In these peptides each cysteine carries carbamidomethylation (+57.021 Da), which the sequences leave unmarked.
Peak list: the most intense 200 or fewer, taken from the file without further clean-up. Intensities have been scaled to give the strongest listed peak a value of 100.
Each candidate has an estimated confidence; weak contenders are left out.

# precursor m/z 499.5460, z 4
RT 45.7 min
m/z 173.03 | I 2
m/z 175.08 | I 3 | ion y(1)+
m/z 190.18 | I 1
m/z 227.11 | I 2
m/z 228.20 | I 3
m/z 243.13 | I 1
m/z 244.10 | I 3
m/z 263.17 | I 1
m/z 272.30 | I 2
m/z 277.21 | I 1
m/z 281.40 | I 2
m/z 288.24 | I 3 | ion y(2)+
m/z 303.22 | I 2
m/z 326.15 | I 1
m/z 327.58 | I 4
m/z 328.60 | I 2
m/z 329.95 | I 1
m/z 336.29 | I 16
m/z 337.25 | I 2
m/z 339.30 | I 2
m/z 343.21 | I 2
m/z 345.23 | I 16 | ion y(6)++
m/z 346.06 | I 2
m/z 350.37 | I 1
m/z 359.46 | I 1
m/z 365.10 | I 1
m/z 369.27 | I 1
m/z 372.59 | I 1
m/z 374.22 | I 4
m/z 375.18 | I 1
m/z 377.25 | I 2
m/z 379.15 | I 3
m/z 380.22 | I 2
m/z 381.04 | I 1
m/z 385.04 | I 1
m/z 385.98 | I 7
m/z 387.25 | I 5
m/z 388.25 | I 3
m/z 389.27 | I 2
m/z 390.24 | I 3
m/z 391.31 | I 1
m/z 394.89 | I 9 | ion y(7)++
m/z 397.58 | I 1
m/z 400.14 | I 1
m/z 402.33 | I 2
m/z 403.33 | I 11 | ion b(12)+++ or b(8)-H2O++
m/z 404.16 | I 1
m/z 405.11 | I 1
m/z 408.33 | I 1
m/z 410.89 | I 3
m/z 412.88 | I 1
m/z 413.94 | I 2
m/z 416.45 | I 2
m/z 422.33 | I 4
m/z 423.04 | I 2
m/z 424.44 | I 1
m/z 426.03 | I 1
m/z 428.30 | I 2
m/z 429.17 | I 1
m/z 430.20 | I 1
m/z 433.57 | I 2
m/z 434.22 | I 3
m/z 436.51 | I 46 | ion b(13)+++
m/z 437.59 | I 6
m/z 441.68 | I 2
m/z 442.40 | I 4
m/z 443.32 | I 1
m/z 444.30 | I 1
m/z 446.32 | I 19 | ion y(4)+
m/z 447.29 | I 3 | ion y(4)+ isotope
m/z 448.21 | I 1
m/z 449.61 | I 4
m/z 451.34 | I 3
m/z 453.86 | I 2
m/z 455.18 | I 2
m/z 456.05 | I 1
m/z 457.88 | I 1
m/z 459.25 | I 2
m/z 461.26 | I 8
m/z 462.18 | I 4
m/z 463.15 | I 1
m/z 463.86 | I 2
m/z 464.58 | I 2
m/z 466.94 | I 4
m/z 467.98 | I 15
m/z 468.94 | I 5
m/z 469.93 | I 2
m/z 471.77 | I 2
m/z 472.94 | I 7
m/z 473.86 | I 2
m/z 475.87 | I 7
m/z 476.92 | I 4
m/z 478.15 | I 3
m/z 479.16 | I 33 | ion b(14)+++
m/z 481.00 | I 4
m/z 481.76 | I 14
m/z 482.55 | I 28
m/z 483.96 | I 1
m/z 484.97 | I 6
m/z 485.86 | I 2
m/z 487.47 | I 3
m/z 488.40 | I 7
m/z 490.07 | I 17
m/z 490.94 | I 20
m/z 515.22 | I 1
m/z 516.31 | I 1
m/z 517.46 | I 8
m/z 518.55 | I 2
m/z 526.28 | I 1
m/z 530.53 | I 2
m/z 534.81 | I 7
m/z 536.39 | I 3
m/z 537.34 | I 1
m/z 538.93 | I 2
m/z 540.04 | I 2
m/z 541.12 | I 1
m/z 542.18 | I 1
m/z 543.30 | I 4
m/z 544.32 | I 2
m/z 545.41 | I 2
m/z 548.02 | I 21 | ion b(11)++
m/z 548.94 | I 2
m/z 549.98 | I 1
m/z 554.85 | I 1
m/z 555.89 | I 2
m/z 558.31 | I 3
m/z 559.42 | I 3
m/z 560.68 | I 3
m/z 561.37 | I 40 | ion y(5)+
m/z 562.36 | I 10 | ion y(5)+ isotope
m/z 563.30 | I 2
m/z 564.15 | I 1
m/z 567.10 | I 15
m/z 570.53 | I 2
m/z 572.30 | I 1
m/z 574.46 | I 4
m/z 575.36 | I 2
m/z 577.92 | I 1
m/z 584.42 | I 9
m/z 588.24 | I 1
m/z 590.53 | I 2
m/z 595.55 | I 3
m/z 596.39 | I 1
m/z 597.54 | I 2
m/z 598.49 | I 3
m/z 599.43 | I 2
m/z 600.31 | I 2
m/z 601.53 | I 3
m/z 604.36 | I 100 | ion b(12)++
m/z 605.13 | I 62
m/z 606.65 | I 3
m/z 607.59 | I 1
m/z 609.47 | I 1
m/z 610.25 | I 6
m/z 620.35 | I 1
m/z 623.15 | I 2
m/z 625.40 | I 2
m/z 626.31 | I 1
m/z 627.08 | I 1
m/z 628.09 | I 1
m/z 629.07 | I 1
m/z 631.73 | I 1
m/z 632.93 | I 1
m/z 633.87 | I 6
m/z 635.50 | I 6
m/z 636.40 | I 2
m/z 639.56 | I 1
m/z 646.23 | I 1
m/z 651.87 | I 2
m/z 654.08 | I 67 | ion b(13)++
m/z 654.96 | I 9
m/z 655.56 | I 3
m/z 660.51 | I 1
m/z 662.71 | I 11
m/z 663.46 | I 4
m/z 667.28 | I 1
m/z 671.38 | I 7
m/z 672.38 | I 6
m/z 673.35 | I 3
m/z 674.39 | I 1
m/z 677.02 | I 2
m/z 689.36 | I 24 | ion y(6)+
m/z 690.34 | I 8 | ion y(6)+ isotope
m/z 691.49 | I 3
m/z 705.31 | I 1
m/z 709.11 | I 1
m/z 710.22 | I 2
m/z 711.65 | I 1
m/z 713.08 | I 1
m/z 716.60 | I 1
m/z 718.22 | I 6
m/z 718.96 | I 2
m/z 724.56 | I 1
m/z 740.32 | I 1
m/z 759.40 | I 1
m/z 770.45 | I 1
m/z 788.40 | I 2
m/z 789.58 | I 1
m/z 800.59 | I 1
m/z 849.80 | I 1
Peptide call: LDKGRGPVATVLVQDGTLR 0.99
Chemical formula: C86H151N27O27
Measured neutral mass: 1994.155 Da
Residues whose order the peaks leave open: L1-V11, G16-T17

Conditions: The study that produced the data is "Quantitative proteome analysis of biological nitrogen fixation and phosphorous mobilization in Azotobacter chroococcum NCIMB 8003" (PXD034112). Digest: trypsin. The mass spectrometer used was Orbitrap Fusion, with CID as the fragmentation method. Fragment masses are of low resolution, good to about 0.5 m/z.